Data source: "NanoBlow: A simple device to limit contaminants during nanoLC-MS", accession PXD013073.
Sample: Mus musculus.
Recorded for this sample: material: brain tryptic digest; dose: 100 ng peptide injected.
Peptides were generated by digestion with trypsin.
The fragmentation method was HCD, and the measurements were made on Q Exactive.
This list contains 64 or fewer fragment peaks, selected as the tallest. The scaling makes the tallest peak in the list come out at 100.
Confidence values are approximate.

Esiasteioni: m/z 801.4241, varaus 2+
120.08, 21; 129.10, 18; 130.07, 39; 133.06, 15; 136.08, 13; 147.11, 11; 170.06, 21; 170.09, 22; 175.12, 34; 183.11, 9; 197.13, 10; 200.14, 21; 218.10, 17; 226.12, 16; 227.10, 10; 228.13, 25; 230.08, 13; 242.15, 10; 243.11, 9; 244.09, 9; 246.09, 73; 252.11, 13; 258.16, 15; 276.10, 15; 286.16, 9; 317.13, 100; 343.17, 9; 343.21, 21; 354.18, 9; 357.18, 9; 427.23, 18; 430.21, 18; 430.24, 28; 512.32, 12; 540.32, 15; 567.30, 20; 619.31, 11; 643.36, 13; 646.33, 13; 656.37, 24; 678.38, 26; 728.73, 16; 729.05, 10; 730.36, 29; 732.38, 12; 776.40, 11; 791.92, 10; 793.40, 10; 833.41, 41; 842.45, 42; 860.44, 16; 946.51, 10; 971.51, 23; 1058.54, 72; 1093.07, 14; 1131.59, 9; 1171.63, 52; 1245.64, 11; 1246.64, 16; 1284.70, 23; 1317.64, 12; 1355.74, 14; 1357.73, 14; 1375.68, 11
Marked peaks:
ion	m/z
y1 +R	175.12
y3 +PA	343.21
y4 +S	430.24
y5 +H	567.30
y6 +Y	730.36
y8 +QL	971.51
y9 +S	1058.54
y10 +L	1171.63
y11 +L	1284.70
y12 +A	1355.74
y12(2+)	678.38
b2 +NM	246.09
b3 +A	317.13
b4 +L	430.21
a2	218.10
prec-H2O(2+)	791.92
internal-QL	242.15
immonium Y	136.08
Proposed sequence: NMALLSQLYHSPAR at M+1
Conf.: 90%
Alternative assignments: NLENGTLQLSDLER (5%)
Another sequence also explains some of the peaks.
Mods: none
Chemical formula: C70H113N21O20S
Monoisotopic mass: 1599.8191 Da
Bond coverage: 10 of 13
Stretches of unproven order: N1-M2, Q7-L8, P12-A13